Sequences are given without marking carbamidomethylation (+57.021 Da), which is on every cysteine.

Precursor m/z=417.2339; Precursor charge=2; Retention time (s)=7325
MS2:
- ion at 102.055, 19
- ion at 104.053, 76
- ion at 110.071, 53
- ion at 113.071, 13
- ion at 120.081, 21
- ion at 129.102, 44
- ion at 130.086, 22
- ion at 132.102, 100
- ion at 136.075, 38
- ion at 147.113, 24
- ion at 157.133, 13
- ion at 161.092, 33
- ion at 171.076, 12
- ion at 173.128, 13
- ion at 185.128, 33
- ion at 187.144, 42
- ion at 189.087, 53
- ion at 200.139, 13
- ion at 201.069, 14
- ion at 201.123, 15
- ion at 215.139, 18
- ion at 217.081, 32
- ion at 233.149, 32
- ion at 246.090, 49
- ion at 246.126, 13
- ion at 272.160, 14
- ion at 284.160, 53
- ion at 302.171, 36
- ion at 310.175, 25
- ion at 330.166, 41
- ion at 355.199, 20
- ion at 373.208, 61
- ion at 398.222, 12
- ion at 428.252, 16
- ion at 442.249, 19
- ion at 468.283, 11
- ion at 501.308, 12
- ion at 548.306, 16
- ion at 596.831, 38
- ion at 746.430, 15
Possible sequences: {"TSIAIDTI": "99%"}
Modified residues: none; Elemental formula: C36H64N8O14; Monoisotopic mass: 832.4542 Da; Precursor mass error: -1.1 ppm; Bonds covered: 5 of 7; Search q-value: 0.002; Source protein: ATP synthase F(1) complex subunit alpha, mitochondrial (ATP5F1A, P25705); Protein positions: 219-226; Observed mass: 832.453 Da; Termini: one end was not made by the enzyme; Residues whose order the peaks leave open: T1-S2, I5-D6
Peak assignments:
132.102 y1
161.092 a2
171.076 b2-H2O
189.087 b2
215.139 y2-H2O
233.149 y2
272.160 int(SIA)
284.160 b3-H2O
302.171 b3
330.166 y3-H2O
355.199 b4-H2O
373.208 b4
468.283 b5-H2O

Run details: Sample source (organism): Homo sapiens. Recorded for this sample: material: brain; extract: sarkosyl-insoluble fraction; method: label-free LC-MS/MS, Q Exactive Plus. Digested with trypsin. Precursors were fragmented using HCD.